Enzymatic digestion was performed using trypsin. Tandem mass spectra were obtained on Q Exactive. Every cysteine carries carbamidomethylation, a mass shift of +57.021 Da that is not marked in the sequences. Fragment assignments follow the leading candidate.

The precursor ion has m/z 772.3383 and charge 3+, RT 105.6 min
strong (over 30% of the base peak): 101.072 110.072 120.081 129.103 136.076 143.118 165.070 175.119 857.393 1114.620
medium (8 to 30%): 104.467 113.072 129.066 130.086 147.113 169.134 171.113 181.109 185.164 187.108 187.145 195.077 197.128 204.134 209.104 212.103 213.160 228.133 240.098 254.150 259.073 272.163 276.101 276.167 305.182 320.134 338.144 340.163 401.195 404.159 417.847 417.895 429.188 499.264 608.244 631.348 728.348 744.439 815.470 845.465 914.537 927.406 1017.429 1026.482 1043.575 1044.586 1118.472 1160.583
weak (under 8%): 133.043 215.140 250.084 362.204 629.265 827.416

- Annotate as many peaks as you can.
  {"imm(H)": 110.072, "imm(F)": 120.081, "imm(Q)": 101.072, "y8": 857.393, "y1-H2O": 129.103, "b2": 276.101, "y10": 1118.472, "y2": 204.134, "y2-NH3": 187.108, "b3-CH4SO": 340.163, "y1": 147.113, "y9": 1017.429, "y5": 499.264, "y1-NH3": 130.086, "b2-NH3": 259.073, "b3": 404.159, "b2-CH4SO": 212.103, "b5": 608.244, "y3": 305.182, "y4": 362.204, "imm(C(cam))": 133.043}

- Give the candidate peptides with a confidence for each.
  M[+15.9949]QQGFFSVQQTCPTCHGTGK
Confidence: confident
Lower-ranked matches: none

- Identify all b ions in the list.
  b2, b3 and b5.

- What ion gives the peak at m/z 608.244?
  m/z 608.244 corresponds to b5, i.e. the first 5 residues (MQQGF), charge 1+.